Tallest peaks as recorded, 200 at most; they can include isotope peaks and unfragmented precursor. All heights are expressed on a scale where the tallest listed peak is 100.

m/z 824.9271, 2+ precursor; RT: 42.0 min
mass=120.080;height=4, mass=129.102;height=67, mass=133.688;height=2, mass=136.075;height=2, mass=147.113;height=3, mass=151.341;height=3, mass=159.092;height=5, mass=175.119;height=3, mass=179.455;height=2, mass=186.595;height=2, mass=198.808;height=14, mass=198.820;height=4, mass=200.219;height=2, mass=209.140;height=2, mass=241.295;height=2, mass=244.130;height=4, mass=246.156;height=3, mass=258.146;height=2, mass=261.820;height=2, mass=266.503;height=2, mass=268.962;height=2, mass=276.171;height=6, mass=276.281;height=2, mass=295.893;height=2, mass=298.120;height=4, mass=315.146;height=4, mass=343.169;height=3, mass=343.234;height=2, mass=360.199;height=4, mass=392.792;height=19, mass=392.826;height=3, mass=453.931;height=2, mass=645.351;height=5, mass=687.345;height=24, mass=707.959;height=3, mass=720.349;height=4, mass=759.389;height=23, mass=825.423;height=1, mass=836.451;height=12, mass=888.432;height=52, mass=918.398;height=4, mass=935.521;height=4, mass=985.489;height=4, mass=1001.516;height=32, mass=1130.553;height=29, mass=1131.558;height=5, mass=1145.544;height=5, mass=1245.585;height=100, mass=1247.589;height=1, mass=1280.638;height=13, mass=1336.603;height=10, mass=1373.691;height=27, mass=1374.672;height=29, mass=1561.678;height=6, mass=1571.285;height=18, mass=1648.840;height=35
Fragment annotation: 175.119 [y1] | 246.156 [y2] | 360.199 [y3] | 645.351 [y5] | 759.389 [y6] | 888.432 [y7] | 1001.516 [y8] | 1130.553 [y9] | 1245.585 [y10] | 1373.691 [y11] | 687.345 [y11^2] | 276.171 [b2] | 343.169 [y3-17] | 1648.840 [precursor] | 244.130 [internal KD] | 120.080 [F immonium] | 159.092 [W immonium] | 1131.558 [y9 M+1]
Sequence: FKKDEIENWVNAR
Match confidence: 0.99
Chemical formula: C74H113N21O22 | Monoisotopic mass: 1647.8369 Da | Matched intensity: 58% | Backbone bonds with an ion: 10 of 12 | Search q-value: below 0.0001 | Precursor neutral mass: 1647.840 Da | Order not fixed by the main ion series: F1-K2, W9-V10

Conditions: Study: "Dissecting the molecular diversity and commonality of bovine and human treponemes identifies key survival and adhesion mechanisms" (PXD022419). Experimental condition: organism: Treponema phagedenis; material: cell pellet. The protease used was trypsin. The instrument used was Q Exactive.